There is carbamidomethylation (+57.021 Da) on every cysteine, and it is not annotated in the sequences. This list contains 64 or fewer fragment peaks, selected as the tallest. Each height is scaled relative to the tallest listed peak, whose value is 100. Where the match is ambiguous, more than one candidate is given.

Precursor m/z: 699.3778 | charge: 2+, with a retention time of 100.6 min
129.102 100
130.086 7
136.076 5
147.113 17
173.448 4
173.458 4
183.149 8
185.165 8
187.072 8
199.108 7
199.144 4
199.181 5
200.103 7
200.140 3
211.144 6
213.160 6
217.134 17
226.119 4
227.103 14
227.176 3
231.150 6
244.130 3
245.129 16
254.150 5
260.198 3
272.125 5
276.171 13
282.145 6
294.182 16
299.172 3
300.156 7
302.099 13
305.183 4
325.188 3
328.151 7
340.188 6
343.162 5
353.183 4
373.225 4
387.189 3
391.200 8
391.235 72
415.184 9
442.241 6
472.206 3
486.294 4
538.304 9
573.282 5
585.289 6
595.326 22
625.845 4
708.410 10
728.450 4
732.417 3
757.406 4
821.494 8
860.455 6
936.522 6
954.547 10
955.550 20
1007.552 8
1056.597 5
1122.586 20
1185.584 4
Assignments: 147.113 [y1], 294.182 [y2], 391.235 [y3], 538.304 [y4], 595.326 [y5], 708.410 [y6], 821.494 [y7], 936.522 [y8], 1007.552 [y9], 1122.586 [y10], 625.845 [y11²⁺], 276.171 [b2], 391.200 [b3], 860.455 [b8], 129.102 [y1-H2O], 130.086 [y1-NH3], 373.225 [y3-H2O], 300.156 [ADL internal], 302.099 [DAD internal], 415.184 [DADL internal]
Best match: FKDADLIGFPFK (secure, 99%)
Formula: C69H100N14O17
Calculated mass: 1396.7391 Da
Mass error: +1.4 ppm
Intensity explained: 58%
Bond coverage: 11 of 11
Protein's organism: Fusobacterium nucleatum
Observed mass: 1396.741 Da

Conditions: The sample comes from Fusobacterium nucleatum subsp. nucleatum ATCC 23726. Experimental condition: strain: ATCC 23726; material: cells; genome: NZ_CP028109.1. Cleavage enzyme: trypsin. Instrument: Orbitrap Fusion, HCD.